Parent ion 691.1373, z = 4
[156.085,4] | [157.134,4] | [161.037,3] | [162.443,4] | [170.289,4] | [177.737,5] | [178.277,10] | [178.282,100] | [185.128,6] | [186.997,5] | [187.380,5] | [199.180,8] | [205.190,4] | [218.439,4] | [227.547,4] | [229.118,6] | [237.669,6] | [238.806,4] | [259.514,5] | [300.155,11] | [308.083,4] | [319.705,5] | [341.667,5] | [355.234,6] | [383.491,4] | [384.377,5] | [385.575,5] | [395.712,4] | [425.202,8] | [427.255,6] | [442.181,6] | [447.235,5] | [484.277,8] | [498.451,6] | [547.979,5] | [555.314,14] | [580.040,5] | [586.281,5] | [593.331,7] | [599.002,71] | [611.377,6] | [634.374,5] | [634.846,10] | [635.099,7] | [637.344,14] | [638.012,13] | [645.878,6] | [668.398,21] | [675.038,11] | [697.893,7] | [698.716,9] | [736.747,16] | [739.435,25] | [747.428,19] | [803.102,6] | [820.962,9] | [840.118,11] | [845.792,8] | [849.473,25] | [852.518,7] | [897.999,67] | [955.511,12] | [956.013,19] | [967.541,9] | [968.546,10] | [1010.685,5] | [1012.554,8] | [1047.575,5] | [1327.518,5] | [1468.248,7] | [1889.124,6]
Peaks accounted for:
  447.235 y3 +YHK
  697.893 y12 2+
  747.428 y13 2+ +V
  820.962 y14 2+ +F
  849.473 y15 2+ +G
  897.999 y16 2+ +P
  599.002 y16 3+
  955.511 y17 2+ +D
  637.344 y17 3+
  675.038 y18 3+ +L
  1047.575 y19 2+ +A
  698.716 y19 3+
  803.102 y22 3+ +EAL
  845.792 y23 3+ +Q
  355.234 b3 +LLQ
  484.277 b4 +E
  555.314 b5 +A
  668.398 b6 +L
  739.435 b7 +A
  852.518 b8 +L
  967.541 b9 +D
  199.180 a2
  157.134 internal AL-CO
  185.128 internal AL
  229.118 internal LD
  300.155 internal ALD
  956.013 y17 2+ isotope
  968.546 b9 isotope
Likeliest peptide: LLQEALALDPGFVEALHTLLAVYHK, probability 99%
Calculated monoisotopic mass: 2760.5214 Da
Error: -0.5 ppm
Bond coverage: 13 of 24
Source protein: TPR repeat-containing protein YpiA (ypiA, P54389)
Species: Bacillus subtilis
Neutral mass: 2760.520 Da

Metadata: Sample source (organism): Bacillus subtilis subsp. subtilis str. 168. Sample conditions: strain: 168; material: cells, soluble proteome; treatment: in-cell crosslinking with DSSO; extract: crosslinked peptides enriched by cation exchange and size exclusion chromatography. Proteolytic enzyme: trypsin. Recorded on Orbitrap Fusion Lumos.